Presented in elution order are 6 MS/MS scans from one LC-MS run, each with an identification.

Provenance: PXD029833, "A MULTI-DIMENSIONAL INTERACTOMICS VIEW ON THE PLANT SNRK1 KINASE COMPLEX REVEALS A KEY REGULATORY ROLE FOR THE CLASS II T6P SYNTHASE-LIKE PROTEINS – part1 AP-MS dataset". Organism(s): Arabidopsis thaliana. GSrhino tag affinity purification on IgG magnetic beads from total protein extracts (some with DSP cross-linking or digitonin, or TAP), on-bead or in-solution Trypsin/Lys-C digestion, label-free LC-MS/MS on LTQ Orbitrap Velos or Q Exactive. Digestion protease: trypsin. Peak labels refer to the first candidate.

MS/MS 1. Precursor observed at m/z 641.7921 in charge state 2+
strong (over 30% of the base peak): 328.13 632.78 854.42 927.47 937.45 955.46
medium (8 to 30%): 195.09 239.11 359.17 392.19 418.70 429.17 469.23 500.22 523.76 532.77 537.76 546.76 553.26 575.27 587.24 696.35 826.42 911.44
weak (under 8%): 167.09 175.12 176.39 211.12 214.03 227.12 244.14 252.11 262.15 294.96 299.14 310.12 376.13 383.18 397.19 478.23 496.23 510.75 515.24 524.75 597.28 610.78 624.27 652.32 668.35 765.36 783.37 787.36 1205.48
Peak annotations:
mz,ion
328.13,y3
429.17,y4
500.22,y5
587.24,y6
787.36,y8
244.14,b2
359.17,b3
496.23,b4
597.28,b5
696.35,b6
783.37,b7
392.19,b7++
854.42,b8
955.46,b9
478.23,b9++
546.76,b10++
575.27,b11++
310.12,y3-H2O
227.12,b2-NH3
765.36,b7-H2O
383.18,b7-H2O++
418.70,b8-H2O++
937.45,b9-H2O
469.23,b9-H2O++
537.76,b10-H2O++
668.35,a6
826.42,a8
927.47,a9
632.78,parent-H2O++
167.09,HG-CO internal
195.09,HG internal
211.12,HT-CO internal
239.11,HT internal
397.19,SATH internal
Possible identities:
#1 SRDHTVSATHGD (confidence 99%)

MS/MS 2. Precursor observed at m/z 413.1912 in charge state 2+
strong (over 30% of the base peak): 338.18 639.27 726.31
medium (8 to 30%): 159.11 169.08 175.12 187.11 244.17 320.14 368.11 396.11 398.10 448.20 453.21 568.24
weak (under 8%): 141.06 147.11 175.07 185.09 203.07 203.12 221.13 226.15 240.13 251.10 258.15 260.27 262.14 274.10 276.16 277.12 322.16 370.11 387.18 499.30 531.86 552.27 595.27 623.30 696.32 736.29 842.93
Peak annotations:
mz,ion
175.12,y1
338.18,y2
453.21,y3
568.24,y4
639.27,y5
726.31,y6
187.11,b2
258.15,b3
240.13,b3-H2O
159.11,a2
274.10,SAD internal
Possible identities:
#1 VSADDYR (confidence 99%)

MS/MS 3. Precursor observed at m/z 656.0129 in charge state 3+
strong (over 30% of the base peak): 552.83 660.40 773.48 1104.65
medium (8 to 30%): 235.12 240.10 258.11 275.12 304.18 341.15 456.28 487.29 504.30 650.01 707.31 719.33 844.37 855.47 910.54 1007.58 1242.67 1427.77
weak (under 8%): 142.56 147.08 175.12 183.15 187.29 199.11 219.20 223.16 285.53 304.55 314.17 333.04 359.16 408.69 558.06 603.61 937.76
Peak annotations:
mz,ion
175.12,y1
660.40,y6
773.48,y7
910.54,y8
1007.58,y9
504.30,y9++
1104.65,y10
552.83,y10++
258.11,b2
359.16,b3
240.10,b2-H2O
341.15,b3-H2O
707.31,b6-H2O
844.37,b7-H2O
650.01,parent-H2O+++
235.12,HP internal
275.12,HH internal
Possible identities:
#1 EQTTQHHPPHISSLVVR (confidence 99%)

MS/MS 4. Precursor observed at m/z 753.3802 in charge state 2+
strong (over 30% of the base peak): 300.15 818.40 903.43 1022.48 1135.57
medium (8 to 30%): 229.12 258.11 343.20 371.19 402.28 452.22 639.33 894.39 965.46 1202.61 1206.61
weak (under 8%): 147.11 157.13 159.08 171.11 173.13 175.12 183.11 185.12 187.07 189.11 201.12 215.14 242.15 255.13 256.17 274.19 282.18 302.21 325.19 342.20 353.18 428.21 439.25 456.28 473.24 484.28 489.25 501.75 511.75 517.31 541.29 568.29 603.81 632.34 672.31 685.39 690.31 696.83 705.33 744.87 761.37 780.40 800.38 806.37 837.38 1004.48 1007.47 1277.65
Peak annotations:
mz,ion
147.11,y1
402.28,y3
517.31,y4
632.34,y5
761.37,y6
818.40,y7
965.46,y8
1022.48,y9
511.75,y9++
1135.57,y10
568.29,y10++
1206.61,y11
603.81,y11++
1277.65,y12
639.33,y12++
696.83,y13++
229.12,b2
300.15,b3
371.19,b4
484.28,b5
541.29,b6
800.38,y7-H2O
1004.48,y9-H2O
353.18,b4-H2O
201.12,a2
343.20,a4
456.28,a5
744.87,parent-NH3++
171.11,LG internal
187.07,DA internal
242.15,ALG internal
256.17,AAL internal
258.11,DAA internal
Possible identities:
#1 LDAALGFGEDDVRK (confidence 99%)

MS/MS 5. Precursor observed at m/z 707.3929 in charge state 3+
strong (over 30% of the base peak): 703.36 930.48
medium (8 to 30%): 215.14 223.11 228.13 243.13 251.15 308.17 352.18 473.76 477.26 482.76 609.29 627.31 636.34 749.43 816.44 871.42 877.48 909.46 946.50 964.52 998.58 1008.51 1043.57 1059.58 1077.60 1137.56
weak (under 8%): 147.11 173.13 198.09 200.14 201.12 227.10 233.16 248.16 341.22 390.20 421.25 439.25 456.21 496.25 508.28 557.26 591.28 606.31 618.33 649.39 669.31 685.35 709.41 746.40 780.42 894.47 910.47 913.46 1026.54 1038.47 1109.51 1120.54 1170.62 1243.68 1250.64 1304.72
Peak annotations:
mz,ion
147.11,y1
248.16,y2
477.26,y4
606.31,y5
703.36,y6
352.18,y6++
816.44,y7
930.48,y8
1043.57,y9
1243.68,y11
308.17,b3
421.25,b4
508.28,b5
636.34,b6
749.43,b7
877.48,b8
439.25,b8++
964.52,b9
482.76,b9++
1077.60,b10
1304.72,b12
709.41,b13++
685.35,y6-H2O
913.46,y8-NH3
1026.54,y9-NH3
618.33,b6-H2O
946.50,b9-H2O
473.76,b9-H2O++
1059.58,b10-H2O
173.13,IS-CO internal
200.14,LN-CO internal
201.12,IS internal
227.10,PE internal
228.13,LN internal
251.15,IH internal
341.22,ILN internal
456.21,PETQ internal
557.26,PETQT internal
Possible identities:
#1 GIHISQLQSILNLPETQTK (confidence 99%)

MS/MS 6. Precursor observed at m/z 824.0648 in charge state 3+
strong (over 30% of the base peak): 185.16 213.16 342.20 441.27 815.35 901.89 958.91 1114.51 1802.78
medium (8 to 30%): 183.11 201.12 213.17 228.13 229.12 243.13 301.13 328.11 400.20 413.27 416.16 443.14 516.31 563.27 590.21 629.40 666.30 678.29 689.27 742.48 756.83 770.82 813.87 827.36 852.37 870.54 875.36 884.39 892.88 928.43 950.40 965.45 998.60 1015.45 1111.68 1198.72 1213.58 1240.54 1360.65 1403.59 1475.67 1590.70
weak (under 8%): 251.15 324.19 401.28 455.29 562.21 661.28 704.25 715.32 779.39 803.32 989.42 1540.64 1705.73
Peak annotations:
mz,ion
400.20,y3
563.27,y4
678.29,y5
815.35,y6
928.43,y7
1114.51,y8
1213.58,y9
1360.65,y10
1475.67,y11
1590.70,y12
1705.73,y13
1802.78,y14
901.89,y14++
958.91,y15++
1015.45,y16++
213.16,b2
342.20,b3
441.27,b4
892.88,y14-H2O++
950.40,y15-NH3++
324.19,b3-H2O
185.16,a2
413.27,a4
201.12,EV-CO internal
228.13,IN internal
229.12,EV internal
243.13,IE internal
251.15,IH internal
301.13,YH internal
328.11,PDD internal
416.16,HDY internal
443.14,PDDD internal
455.29,IEVI internal
590.21,PDDDF internal
689.27,PDDDFV internal
Possible identities:
#1 VIEVINPDDDFVWIHDYHLM (confidence 99%)